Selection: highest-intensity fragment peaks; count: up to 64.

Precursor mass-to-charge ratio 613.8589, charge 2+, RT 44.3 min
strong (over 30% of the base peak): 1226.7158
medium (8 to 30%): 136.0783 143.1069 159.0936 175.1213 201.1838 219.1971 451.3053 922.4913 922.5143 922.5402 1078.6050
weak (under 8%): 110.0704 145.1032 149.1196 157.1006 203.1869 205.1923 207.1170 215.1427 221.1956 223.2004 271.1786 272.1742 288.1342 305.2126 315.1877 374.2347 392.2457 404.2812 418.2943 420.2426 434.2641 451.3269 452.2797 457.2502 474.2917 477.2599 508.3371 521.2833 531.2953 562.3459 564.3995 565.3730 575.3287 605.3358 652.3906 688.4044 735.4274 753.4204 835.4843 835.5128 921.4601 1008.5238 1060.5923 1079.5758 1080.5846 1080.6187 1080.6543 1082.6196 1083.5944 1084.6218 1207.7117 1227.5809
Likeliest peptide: (+304.21)-SFITWLR, very strong
Modifications: an iTRAQ 8-plex tag on the N-terminus
Chemical formula: C52[13C]7H91N14[15N]O13
Precursor error: -7.6 ppm
Matched intensity: 37%
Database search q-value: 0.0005
Order not shown by the fragments: W5-L6
Peak annotations:
  175.1213 y1
  474.2917 y3
  575.3287 y4
  688.4044 y5
  835.4843 y6
  392.2457 b1
  652.3906 b3
  271.1786 y2-NH3
  457.2502 y3-NH3
  735.4274 b4-H2O
  1226.7158 parent
  159.0936 imm(W)
  305.2126 cleaved tag

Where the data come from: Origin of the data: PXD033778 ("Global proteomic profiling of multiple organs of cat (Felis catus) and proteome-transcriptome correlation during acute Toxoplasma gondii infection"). In terms of species, the sample is from Felis catus. Proteolytic enzyme: trypsin. Mass spectrometer: TripleTOF 5600.